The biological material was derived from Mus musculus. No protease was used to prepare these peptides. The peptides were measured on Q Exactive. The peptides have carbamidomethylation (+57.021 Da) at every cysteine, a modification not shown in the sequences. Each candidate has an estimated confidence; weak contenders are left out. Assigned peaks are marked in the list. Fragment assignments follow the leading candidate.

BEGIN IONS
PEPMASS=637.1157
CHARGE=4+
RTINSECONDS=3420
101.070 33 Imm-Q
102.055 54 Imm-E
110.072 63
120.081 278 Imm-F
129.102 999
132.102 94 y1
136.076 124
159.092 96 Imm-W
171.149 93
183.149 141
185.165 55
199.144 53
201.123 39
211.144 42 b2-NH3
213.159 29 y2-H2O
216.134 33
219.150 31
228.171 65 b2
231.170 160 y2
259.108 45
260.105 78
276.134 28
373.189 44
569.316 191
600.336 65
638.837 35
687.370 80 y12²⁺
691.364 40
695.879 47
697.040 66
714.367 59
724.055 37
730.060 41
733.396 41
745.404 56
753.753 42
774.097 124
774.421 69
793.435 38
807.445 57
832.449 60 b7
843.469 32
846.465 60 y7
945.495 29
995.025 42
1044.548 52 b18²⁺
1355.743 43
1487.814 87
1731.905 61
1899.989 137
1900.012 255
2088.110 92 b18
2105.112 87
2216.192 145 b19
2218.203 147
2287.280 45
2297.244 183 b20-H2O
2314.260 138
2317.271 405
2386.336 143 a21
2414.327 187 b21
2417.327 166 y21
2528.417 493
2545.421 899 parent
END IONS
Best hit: KVVFEQTKVIADNVKDWSKVVL, probability 90%
Elemental formula: C118H193N29O33; Monoisotopic mass: 2544.4316 Da; Precursor error: +0.8 ppm; Share of listed intensity explained: 38%; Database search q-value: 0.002; From protein: Triosephosphate isomerase (Tpi1, P17751); Organism: Mus musculus